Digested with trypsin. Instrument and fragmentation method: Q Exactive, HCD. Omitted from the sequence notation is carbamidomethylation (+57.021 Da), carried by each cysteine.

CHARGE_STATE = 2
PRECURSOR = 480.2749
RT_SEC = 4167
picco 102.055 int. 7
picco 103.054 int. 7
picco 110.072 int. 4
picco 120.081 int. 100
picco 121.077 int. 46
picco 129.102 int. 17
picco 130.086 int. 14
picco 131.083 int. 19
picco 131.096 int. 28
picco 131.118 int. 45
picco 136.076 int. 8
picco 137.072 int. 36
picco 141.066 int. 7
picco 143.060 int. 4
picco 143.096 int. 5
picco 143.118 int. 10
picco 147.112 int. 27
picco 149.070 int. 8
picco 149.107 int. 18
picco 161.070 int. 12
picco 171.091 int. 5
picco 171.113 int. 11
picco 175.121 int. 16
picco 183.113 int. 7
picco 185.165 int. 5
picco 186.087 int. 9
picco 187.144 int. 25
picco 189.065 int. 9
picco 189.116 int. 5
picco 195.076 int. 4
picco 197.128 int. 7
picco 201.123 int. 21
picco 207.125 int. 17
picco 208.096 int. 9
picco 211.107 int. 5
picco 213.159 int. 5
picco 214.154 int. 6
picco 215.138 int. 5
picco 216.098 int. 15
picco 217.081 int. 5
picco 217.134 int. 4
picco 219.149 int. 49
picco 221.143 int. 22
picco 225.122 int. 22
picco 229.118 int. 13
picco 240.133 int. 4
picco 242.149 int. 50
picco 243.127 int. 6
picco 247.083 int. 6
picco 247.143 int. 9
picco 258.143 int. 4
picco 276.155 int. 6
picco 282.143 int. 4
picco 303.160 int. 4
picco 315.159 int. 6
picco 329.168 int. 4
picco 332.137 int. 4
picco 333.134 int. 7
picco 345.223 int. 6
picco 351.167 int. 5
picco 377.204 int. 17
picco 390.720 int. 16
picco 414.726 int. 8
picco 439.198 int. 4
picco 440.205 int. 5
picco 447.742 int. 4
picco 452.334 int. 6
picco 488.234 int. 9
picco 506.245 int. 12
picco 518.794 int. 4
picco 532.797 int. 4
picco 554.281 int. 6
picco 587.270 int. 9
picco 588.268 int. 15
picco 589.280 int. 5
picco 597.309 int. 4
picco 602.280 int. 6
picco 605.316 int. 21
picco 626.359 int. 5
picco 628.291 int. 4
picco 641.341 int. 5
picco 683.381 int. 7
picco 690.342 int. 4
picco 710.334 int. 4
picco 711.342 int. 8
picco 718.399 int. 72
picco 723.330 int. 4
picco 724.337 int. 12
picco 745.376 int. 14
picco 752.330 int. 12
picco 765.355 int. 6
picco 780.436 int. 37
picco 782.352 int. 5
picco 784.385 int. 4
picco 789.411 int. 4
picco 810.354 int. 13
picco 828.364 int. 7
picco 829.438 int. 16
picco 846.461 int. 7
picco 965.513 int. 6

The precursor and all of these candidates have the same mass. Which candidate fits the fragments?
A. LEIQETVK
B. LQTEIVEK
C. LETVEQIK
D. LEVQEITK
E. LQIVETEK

E fits best.

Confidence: 99%
Interpreted peaks: 102.055 = imm. E, 129.102 = y_1-H2O, 130.086 = y_1-NH3, 147.112 = y_1, 214.154 = a_2, 225.122 = b_2-NH3, 242.149 = b_2, 258.143 = y_2-H2O, 276.155 = y_2, 303.160 = y_5²⁺, 377.204 = y_3, 414.726 = y_7-H2O²⁺, 488.234 = y_4-H2O, 506.245 = y_4, 605.316 = y_5, 718.399 = y_6, 846.461 = y_7